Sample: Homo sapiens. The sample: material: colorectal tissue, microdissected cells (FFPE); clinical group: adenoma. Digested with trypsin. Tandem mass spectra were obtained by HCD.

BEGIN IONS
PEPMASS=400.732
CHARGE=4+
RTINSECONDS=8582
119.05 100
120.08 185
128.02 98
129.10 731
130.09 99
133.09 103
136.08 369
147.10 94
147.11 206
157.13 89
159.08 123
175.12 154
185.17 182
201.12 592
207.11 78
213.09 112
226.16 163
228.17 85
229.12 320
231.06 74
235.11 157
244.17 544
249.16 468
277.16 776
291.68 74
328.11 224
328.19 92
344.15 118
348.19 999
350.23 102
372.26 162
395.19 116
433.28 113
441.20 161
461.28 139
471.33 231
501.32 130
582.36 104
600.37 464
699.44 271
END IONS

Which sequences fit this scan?
1. IYALPDDLVEVKPK, 99%

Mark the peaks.
129.10 = y_1-H2O; 130.09 = y_1-NH3; 136.08 = imm. Y; 147.11 = y_1; 201.12 = internal-DL-CO; 207.11 = internal-YA-CO; 213.09 = internal-PD; 226.16 = y_2-H2O; 228.17 = internal-VK; 229.12 = internal-DL; 231.06 = internal-DD; 235.11 = internal-YA; 244.17 = y_2; 249.16 = a_2; 277.16 = b_2; 291.68 = y_5-H2O^2; 328.11 = internal-PDD; 328.19 = internal-DLV; 344.15 = internal-DDL; 348.19 = b_3; 350.23 = y_6^2; 372.26 = y_3; 433.28 = a_4; 441.20 = internal-LPDD; 461.28 = b_4; 471.33 = y_4; 582.36 = y_5-H2O; 600.37 = y_5; 699.44 = y_6

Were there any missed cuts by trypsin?
No site was missed.

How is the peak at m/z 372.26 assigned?
m/z 372.26 corresponds to y_3, i.e. the last 3 residues (KPK), charge 1+.

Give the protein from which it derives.
Plastin-1 (PLS1, Q14651), residues 598 to 611.

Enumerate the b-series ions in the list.
b2, b3 and b4.